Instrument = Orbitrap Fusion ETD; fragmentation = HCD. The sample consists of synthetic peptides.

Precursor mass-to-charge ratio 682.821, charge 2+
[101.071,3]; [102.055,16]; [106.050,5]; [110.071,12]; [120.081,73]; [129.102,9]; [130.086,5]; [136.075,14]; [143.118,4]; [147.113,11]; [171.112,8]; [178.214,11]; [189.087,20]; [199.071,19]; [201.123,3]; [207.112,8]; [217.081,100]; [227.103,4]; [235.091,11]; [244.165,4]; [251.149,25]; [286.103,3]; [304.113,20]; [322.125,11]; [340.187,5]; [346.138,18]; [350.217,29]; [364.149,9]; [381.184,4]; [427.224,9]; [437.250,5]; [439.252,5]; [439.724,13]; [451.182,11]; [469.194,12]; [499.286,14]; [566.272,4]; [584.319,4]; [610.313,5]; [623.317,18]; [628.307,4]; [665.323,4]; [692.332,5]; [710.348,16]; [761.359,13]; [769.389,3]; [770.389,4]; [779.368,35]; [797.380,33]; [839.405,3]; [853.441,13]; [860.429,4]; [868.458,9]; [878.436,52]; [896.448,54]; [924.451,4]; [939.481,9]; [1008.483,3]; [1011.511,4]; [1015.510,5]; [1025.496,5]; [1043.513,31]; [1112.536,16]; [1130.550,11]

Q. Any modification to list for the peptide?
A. No.

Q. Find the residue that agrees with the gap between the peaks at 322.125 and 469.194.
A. A residue mass of 147.068, that of phenylalanine (F), matches the observed gap of 147.069.

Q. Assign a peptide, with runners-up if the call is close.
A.
1. LHVSGESSVFSES: very high

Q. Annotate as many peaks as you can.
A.
217.081 → y2-H2O
120.081 → imm(F)
896.448 → b9
878.436 → b9-H2O
779.368 → b8-H2O
797.380 → b8
1043.513 → b10
350.217 → b3
251.149 → b2
304.113 → y3-H2O
346.138 → FSE-H2O internal
623.317 → b6
1112.536 → b11-H2O
102.055 → imm(E)
710.348 → b7
439.724 → b9-H2O++
469.194 → y4
110.071 → imm(H)
451.182 → y4-H2O
1130.550 → b11
322.125 → y3
235.091 → y2
364.149 → FSE internal
868.458 → a9
692.332 → b7-H2O
1015.510 → a10
1025.496 → b10-H2O
437.250 → b4
106.050 → y1
381.184 → HVSG internal
769.389 → a8

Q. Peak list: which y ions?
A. y1, y2, y3 and y4.

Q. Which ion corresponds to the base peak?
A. Ion y2-H2O is the peak at m/z 217.081: the last 2 residues (ES), charge 1+ after loss of water.

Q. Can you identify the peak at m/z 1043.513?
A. At m/z 1043.513 the ion is b10, which denotes the first 10 residues (LHVSGESSVF), charge 1+.